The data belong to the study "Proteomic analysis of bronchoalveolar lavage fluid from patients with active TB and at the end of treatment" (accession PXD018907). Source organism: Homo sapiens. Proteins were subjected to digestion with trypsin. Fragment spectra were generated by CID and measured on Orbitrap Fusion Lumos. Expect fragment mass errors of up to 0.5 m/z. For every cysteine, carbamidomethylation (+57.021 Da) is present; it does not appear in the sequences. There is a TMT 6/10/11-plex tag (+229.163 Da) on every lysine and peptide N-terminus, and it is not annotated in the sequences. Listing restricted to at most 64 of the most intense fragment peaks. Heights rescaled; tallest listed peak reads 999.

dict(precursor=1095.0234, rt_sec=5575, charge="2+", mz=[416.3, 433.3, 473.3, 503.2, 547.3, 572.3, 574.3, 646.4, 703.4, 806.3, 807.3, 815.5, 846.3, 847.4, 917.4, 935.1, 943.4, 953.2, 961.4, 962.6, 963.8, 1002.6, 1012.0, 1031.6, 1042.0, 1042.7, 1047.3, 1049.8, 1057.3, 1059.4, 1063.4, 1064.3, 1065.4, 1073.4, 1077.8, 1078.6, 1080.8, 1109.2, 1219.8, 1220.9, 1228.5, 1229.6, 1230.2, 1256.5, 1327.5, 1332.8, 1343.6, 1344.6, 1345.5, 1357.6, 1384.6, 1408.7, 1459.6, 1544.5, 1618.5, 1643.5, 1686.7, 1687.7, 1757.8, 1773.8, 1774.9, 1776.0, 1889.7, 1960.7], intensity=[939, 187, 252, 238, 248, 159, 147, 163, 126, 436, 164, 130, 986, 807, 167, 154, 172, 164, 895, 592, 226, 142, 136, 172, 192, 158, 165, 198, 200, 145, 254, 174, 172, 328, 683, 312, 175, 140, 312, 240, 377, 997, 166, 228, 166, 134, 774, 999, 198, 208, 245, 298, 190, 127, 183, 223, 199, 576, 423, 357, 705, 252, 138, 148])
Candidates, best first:
* ADSPMDDFFQCVNGK [almost certain, 99%]
Formula: C89[13C]8H147N21[15N]2O30S2; Precursor mass error: -0.6 ppm; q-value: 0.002; Measured neutral mass: 2188.032 Da
Labelled peaks: b2+ 416.3, y2+ 433.3, b3+ 503.2, y3+ 547.3, a4+ 572.3, y4+ 646.4, a5+ 703.4, y5+ 806.3, y5+ isotope 807.3, b6+ 846.3, y6-NH3+ 917.4, b7-H2O+ 943.4, b7+ 961.4, b7+ isotope 962.6, y8+ 1228.5, y9+ 1343.6, y12+ 1686.7, y13+ 1773.8